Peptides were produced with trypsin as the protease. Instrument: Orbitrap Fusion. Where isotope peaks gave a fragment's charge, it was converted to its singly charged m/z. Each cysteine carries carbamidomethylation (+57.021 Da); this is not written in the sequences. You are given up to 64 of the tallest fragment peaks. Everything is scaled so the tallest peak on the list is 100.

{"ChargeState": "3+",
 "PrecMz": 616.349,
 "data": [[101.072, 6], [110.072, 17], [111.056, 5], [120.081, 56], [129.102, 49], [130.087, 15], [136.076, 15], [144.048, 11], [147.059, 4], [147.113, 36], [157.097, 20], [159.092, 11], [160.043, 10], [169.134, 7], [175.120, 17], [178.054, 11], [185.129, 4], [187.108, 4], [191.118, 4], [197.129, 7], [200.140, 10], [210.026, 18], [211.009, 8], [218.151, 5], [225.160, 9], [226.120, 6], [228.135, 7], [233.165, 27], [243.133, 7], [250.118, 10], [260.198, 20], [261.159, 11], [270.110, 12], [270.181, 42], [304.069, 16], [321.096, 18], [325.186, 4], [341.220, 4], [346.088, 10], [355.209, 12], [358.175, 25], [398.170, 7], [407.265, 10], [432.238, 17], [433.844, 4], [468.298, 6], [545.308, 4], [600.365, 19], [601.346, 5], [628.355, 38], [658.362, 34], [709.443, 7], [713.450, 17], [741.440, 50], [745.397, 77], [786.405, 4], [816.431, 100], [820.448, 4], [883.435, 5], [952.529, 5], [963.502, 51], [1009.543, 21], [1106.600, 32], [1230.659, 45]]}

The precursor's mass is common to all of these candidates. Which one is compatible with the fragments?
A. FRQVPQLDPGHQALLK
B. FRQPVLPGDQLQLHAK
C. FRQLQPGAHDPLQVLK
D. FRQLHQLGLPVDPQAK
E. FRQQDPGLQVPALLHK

B, which is FRQPVLPGDQLQLHAK. Matched b and y ions by option: 5 for A, 11 for B, 3 for C, 3 for D and 2 for E.

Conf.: 0.99
Explained peaks: 147.113: y1, 218.151: y2, 355.209: y3, 468.298: y4, 709.443: y6, 952.529: y8, 1009.543: y9, 1106.600: y10, 432.238: b3, 628.355: b5, 741.440: b6, 129.102: y1-H2O, 130.087: y1-NH3, 200.140: y2-H2O, 601.346: y11-H2O++, 600.365: a5, 713.450: a6, 270.110: PGD internal, 325.186: QPV internal, 398.170: PGDQ internal, 407.265: PVLP internal, 101.072: Q immonium, 110.072: H immonium, 120.081: F immonium